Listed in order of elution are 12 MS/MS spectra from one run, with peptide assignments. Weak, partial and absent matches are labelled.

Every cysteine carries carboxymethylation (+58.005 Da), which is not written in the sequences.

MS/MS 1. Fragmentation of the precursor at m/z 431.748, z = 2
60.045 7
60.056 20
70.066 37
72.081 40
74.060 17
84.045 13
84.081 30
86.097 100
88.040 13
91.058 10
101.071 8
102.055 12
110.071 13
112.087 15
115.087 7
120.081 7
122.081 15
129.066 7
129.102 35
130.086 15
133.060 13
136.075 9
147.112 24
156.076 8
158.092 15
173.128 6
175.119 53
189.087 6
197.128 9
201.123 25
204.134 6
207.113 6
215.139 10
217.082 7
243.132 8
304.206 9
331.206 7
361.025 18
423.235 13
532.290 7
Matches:
1. RFVEVGR - 80%
2. another sequence or form - 20%
Matched peaks: 175.119 = y1, 331.206 = y3, 532.290 = b4, 158.092 = y1-NH3, 423.235 = parent-NH3 2+, 72.081 = imm V, 84.045 = imm E-H2O, 102.055 = imm E, 112.087 = imm R-NH3, 120.081 = imm F

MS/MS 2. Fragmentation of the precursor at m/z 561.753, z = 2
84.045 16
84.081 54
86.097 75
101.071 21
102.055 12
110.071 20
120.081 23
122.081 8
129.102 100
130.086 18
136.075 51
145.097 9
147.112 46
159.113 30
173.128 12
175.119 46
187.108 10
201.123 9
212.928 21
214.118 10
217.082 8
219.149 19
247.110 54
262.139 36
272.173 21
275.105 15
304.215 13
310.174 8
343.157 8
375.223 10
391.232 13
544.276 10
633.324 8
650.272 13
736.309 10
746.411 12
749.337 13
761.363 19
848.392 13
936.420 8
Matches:
1. CLSPDDSTVK - 90%
Modifications: only the fixed ones
Chemical formula: C45H75N11O20S
Theoretical neutral mass: 1121.4911 Da
Order not shown by the fragments: C1-L2, P4-V9
Matched peaks: 147.112 = y1, 761.363 = y7, 848.392 = y8, 275.105 = b2, 129.102 = y1-H2O, 130.086 = y1-NH3, 247.110 = a2, 84.081 = imm K-NH3, 86.097 = imm L/I

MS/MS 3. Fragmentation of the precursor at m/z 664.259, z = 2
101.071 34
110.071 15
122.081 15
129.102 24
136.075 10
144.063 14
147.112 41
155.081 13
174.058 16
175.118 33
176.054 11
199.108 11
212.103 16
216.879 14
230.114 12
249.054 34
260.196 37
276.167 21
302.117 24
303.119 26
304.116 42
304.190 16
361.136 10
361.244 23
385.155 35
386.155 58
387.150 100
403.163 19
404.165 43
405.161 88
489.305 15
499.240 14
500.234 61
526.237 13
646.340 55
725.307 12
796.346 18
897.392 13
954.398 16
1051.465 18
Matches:
1. DCPGTAEEYER - 99%
Modifications: only the fixed ones
Chemical formula: C53H78N14O24S
Theoretical neutral mass: 1326.5034 Da
Order not shown by the fragments: D1-C2, P3-G4, E7-E10
Matched peaks: 175.118 = y1, 725.307 = y5, 796.346 = y6, 897.392 = y7, 1051.465 = y9, 526.237 = y9 2+, 249.054 = a2, 136.075 = imm Y

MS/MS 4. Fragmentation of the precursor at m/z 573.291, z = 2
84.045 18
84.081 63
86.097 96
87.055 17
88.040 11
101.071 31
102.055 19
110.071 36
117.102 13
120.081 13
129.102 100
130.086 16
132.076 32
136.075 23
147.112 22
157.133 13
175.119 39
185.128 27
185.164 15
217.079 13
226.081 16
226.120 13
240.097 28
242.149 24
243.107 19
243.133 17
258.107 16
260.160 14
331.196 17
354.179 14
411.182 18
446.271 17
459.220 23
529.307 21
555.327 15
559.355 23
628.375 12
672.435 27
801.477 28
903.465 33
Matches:
1. NQGSMVSGPIR - 90%
Modifications: none
Chemical formula: C46H80N16O16S
Theoretical neutral mass: 1144.5659 Da
Source protein: Microtubule associated protein 6 (MAP6, F6UHV8)
Order not shown by the fragments: N1-Q2, G3-M5, S7-I10
Matched peaks: 175.119 = y1, 529.307 = y5, 628.375 = y6, 903.465 = y9, 243.107 = b2, 226.081 = b2-NH3, 87.055 = a1, 84.045 = imm Q-NH3, 86.097 = imm L/I, 101.071 = imm Q

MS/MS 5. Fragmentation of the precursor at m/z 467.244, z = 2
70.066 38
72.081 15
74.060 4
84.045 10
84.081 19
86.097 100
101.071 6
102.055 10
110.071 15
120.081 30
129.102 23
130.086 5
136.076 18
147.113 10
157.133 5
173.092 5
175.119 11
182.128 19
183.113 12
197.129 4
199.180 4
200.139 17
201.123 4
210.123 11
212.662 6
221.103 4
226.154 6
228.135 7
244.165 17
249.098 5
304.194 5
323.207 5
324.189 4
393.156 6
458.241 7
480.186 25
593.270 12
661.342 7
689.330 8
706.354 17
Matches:
1. QVLLSGCR - 99%
Modifications: only the fixed ones
Chemical formula: C38H68N12O13S
Theoretical neutral mass: 932.4750 Da
Order not shown by the fragments: Q1-V2, G6-C7
Matched peaks: 175.119 = y1, 393.156 = y3, 480.186 = y4, 593.270 = y5, 706.354 = y6, 228.135 = b2, 689.330 = y6-NH3, 210.123 = b2-H2O, 323.207 = b3-H2O, 324.189 = b3-NH3, 101.071 = a1, 200.139 = a2, 458.241 = parent-H2O 2+, 183.113 = int. LS-H2O, 201.123 = int. LS, 72.081 = imm V, 84.045 = imm Q-NH3, 86.097 = imm L/I

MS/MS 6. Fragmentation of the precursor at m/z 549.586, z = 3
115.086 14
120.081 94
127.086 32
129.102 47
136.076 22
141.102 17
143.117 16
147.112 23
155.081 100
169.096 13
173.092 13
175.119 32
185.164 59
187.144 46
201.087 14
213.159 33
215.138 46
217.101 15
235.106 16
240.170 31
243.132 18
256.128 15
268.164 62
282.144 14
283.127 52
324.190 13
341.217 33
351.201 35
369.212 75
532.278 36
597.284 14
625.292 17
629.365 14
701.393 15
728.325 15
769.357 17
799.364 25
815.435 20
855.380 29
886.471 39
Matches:
1. FDSELSQAHEEAQR - 60%
2. another sequence or form - 40%
Matched peaks: 175.119 = y1, 769.357 = y6, 235.106 = a2, 120.081 = imm F

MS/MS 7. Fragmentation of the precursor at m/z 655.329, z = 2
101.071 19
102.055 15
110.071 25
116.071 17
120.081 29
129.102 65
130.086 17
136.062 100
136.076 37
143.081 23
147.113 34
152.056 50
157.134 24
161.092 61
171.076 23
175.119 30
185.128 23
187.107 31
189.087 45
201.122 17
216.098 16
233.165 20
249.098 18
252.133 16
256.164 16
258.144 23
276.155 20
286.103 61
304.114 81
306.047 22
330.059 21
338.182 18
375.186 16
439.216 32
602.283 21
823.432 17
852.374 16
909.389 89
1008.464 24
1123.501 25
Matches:
1. [-17.0265]-QHSEAALSSQLR - 60%
2. another sequence or form - 40%
Matched peaks: 175.119 = y1, 249.098 = b2, 101.071 = imm Q, 102.055 = imm E, 110.071 = imm H
Probably co-isolated: TSDVGSYYYEK/2 at m/z 656.29, with 147.113 = y1, 189.087 = b2, 276.155 = y2, 304.114 = b3, 439.216 = y3, 602.283 = y4, 852.374 = y6, 1008.464 = y8, 1123.501 = y9

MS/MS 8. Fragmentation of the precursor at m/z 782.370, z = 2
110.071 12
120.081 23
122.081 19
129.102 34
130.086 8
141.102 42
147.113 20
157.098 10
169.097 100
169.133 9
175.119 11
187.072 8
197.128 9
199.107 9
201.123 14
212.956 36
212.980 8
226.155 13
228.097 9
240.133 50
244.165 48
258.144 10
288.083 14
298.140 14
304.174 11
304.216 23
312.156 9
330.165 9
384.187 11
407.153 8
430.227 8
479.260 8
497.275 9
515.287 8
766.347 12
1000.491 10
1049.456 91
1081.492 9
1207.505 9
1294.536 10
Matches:
1. VGLSSAPADACSTAQK - 90%
Modifications: only the fixed ones
Chemical formula: C63H106N18O26S
Theoretical neutral mass: 1562.7246 Da
Order not shown by the fragments: V1-G2, S5-A6, P7-D9, A10-Q15
Matched peaks: 147.113 = y1, 766.347 = y7, 1049.456 = y10, 1207.505 = y12, 1294.536 = y13, 157.098 = b2, 515.287 = b6, 130.086 = y1-NH3, 258.144 = y2-NH3, 430.227 = y4-NH3, 497.275 = b6-H2O, 129.102 = a2, 240.133 = int. APA

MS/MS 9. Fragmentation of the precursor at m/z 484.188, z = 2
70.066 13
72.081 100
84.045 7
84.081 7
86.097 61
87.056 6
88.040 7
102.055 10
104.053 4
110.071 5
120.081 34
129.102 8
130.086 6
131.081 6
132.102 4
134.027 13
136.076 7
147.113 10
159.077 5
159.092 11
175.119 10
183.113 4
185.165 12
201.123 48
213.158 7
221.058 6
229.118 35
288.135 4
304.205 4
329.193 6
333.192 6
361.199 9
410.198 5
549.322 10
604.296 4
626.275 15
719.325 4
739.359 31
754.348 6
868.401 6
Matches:
1. CSDGWWR - 90%
Modifications: only the fixed ones
Chemical formula: C42H54N12O13S
Theoretical neutral mass: 966.3654 Da
Order not shown by the fragments: C1-S2, G4-W5
Matched peaks: 175.119 = y1, 361.199 = y2, 604.296 = y4, 719.325 = y5, 134.027 = a1, 221.058 = a2, 88.040 = imm D, 159.092 = imm W

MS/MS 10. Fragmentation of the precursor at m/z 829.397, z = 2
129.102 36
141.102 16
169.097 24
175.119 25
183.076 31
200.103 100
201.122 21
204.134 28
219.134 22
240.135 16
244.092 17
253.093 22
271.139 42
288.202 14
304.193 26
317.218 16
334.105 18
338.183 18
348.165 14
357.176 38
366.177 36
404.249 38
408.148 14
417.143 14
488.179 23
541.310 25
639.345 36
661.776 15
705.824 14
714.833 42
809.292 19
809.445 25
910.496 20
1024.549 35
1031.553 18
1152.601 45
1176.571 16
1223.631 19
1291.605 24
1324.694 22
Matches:
1. DAM[+15.9949]TAQNTGISTLYR - 99%
Modifications: oxidation on M3
Chemical formula: C68H112N20O26S
Theoretical neutral mass: 1656.7777 Da
Source protein: Catenin delta 2 (CTNND2, A0A8I3W5R6)
Order not shown by the fragments: D1-M3, G9-I10, S11-L13
Matched peaks: 175.119 = y1, 338.183 = y2, 639.345 = y5, 809.445 = y7, 910.496 = y8, 1024.549 = y9, 1152.601 = y10, 1223.631 = y11, 1324.694 = y12, 334.105 = b3, 417.143 = b4-H2O, 488.179 = b5-H2O

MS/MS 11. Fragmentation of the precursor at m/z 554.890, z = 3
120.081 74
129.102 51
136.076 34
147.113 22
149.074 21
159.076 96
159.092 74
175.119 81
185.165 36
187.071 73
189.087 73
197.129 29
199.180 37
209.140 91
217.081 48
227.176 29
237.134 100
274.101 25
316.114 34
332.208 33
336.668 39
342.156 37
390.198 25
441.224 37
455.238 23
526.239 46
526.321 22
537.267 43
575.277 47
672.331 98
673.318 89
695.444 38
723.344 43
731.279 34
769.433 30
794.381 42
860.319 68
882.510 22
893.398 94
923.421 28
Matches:
1. MQEDWIEEECHR - 90%
Modifications: only the fixed ones
Chemical formula: C68H99N19O26S2
Theoretical neutral mass: 1661.6450 Da
Order not shown by the fragments: M1-I6, E8-H11
Matched peaks: 175.119 = y1, 731.279 = y5, 860.319 = y6, 159.092 = imm W

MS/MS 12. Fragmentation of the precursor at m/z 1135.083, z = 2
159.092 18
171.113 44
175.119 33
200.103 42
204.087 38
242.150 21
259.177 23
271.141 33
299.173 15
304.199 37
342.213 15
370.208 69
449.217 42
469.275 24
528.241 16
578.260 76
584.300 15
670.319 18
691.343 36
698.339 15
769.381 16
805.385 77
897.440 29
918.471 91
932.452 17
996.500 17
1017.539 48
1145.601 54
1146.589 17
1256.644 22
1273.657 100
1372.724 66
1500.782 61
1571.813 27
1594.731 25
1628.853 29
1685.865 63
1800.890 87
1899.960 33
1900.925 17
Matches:
1. VAAQVDGGAQVQQVLNIECLR - 99%
Modifications: only the fixed ones
Chemical formula: C95H161N29O33S
Theoretical neutral mass: 2268.1532 Da
Order not shown by the fragments: V1-A2, C19-L20
Matched peaks: 175.119 = y1, 449.217 = y3, 578.260 = y4, 691.343 = y5, 805.385 = y6, 918.471 = y7, 1017.539 = y8, 1145.601 = y9, 1273.657 = y10, 1372.724 = y11, 1500.782 = y12, 1571.813 = y13, 1628.853 = y14, 1685.865 = y15, 1800.890 = y16, 1899.960 = y17, 171.113 = b2, 242.150 = b3, 370.208 = b4, 469.275 = b5, 584.300 = b6, 769.381 = b9, 897.440 = b10, 342.213 = a4, 200.103 = int. AQ, 271.141 = int. AAQ, 299.173 = int. AQV

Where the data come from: The study covers Callithrix jacchus and Mus musculus. The sample: health: normal; time: adult; extract: postsynaptic density fraction. The peptides result from digestion with trypsin. MS/MS on Q Exactive HF-X, fragmentation by HCD.